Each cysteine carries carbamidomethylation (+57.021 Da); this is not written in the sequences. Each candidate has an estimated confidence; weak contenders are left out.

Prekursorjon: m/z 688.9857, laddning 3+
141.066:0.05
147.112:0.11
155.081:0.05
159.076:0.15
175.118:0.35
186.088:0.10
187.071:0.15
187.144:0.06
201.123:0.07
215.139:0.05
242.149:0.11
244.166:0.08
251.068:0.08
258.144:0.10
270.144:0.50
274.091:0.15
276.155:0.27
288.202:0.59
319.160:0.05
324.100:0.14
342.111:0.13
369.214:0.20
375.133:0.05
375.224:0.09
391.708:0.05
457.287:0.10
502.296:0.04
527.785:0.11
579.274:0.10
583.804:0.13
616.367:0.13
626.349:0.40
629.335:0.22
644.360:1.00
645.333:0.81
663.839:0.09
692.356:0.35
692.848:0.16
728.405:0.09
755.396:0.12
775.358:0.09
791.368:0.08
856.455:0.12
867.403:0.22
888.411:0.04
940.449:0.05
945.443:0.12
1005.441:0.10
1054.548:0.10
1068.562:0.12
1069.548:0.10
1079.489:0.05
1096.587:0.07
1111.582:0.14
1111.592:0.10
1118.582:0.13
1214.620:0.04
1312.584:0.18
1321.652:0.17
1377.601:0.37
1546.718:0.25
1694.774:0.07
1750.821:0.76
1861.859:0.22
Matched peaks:
mz,ion
1750.82,y18
692.36,y15^2
1546.72,y16
1861.86,y19-NH3
629.34,y6
867.40,y18-NH3^2
159.08,a2
187.07,b2
1111.58,y12
856.46,y9
147.11,y1
527.79,y11^2
457.29,y4
1054.55,y11
728.41,y7
663.84,y14^2
244.17,y2
391.71,y8-NH3^2
Peptide candidates:
1. GEQGFM[Dioxidation]GNTGPTGAVGDRGPK	very likely
PTMs: dioxidation on M6
Monoisotopic mass: 2063.9331 Da
Precursor mass error: +1.1 ppm
Bond coverage: 13 of 20
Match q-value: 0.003
Taxon: Homo sapiens
Order not shown by the fragments: G1-E2, G4-F5, N8-T9, P11-T12, G13-A14, G16-D17, R18-G19

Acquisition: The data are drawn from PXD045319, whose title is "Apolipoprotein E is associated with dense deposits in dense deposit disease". Sample from Homo sapiens. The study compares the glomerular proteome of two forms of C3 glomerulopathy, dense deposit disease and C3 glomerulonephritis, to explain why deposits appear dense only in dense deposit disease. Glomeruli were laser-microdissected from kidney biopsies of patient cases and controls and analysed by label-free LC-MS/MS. Digestion was done with trypsin.